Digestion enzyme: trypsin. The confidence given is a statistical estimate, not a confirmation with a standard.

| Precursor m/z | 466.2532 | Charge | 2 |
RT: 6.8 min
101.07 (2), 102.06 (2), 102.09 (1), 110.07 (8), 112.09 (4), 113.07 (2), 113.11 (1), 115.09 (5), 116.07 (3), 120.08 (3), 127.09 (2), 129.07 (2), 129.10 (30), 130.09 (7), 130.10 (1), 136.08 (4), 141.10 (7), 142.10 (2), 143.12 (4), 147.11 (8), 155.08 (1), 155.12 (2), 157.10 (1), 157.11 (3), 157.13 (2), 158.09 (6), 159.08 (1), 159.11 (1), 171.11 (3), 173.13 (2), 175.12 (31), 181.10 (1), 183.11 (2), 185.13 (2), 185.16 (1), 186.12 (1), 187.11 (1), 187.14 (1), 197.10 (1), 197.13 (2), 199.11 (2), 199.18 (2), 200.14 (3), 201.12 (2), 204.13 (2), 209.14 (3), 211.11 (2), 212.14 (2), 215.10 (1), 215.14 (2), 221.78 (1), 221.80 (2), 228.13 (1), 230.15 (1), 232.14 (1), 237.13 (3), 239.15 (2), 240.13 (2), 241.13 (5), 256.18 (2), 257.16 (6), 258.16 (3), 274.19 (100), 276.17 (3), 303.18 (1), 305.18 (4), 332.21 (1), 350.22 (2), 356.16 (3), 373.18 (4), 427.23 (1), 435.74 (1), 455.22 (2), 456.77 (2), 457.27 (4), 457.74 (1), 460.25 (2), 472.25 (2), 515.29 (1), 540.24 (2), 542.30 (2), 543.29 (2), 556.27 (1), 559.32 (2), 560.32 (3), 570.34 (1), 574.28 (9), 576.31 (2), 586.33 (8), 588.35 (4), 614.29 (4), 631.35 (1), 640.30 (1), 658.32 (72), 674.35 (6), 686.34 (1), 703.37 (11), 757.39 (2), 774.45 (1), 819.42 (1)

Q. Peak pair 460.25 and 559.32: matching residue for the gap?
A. The separation is 99.07, consistent with valine (V) at residue mass 99.07.

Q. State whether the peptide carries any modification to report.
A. No modification to report.

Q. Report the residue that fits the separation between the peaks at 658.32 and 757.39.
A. The spacing of 99.07 matches valine (V), whose residue mass is 99.07.

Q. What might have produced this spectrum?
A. TRDVADVR 0.99

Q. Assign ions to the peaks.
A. {"274.19": "y2", "658.32": "b6", "175.12": "y1", "158.09": "y1-NH3", "674.35": "y6", "257.16": "y2-NH3", "241.13": "b2-NH3", "112.09": "Imm-R-NH3", "143.12": "int(VA-CO)", "373.18": "b3", "356.16": "b3-NH3", "258.16": "b2", "157.11": "y1-H2O", "171.11": "int(VA)", "543.29": "b5", "559.32": "y5", "460.25": "y4", "757.39": "b7", "256.18": "y2-H2O", "455.22": "b4-NH3", "472.25": "b4", "187.11": "int(DV-CO)", "515.29": "a5", "640.30": "b6-H2O", "215.10": "int(DV)", "457.74": "p-NH3++"}

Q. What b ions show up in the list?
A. b2, b3, b4, b5, b6 and b7.

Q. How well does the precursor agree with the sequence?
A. The calculated m/z comes out at 466.2514, for an error of +3.8 ppm.